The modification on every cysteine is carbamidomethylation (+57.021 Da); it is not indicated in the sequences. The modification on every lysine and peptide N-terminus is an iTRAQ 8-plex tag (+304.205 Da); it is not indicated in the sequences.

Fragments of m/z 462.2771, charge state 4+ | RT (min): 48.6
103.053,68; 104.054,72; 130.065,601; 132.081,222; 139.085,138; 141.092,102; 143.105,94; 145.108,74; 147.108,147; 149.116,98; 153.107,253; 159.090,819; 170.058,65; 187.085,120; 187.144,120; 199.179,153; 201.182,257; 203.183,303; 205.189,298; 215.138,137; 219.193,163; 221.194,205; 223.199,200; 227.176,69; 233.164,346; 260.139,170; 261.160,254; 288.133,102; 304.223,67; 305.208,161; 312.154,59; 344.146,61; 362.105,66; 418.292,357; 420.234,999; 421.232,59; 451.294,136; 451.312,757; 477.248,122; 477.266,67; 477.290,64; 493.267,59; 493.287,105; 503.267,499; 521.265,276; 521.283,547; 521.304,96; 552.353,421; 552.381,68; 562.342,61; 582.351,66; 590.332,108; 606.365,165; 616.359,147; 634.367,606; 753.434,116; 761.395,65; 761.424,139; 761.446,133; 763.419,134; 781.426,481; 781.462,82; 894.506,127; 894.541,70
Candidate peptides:
  DTLFLITWTK 0.99
PTMs: only the fixed ones | Molecular formula: C74[13C]14H140N18[15N]2O22 | Monoisotopic mass: 1845.0861 Da | Mass error: -3.7 ppm | Taxon: Felis catus | Precursor neutral mass: 1845.079 Da | Residues whose order the peaks leave open: I6-W8
Matched peaks: [(159.09, "immonium W"), (187.14, "int. TL-CO"), (215.14, "int. TL"), (260.14, "int. TW-CO"), (288.13, "int. TW"), (305.21, "whole tag"), (420.23, "b1"), (451.31, "y1"), (493.29, "a2"), (503.27, "b2-H2O"), (521.28, "b2"), (552.35, "y2"), (606.37, "a3"), (616.36, "b3-H2O"), (634.37, "b3"), (753.43, "a4"), (763.42, "b4-H2O"), (781.43, "b4"), (894.51, "b5")]

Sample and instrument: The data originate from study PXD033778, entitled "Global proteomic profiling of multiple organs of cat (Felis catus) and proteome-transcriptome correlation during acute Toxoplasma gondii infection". Species of origin: Felis catus. Sample conditions: time: 7 days post-infection. The proteins underwent trypsin digestion. Spectrometer: TripleTOF 5600.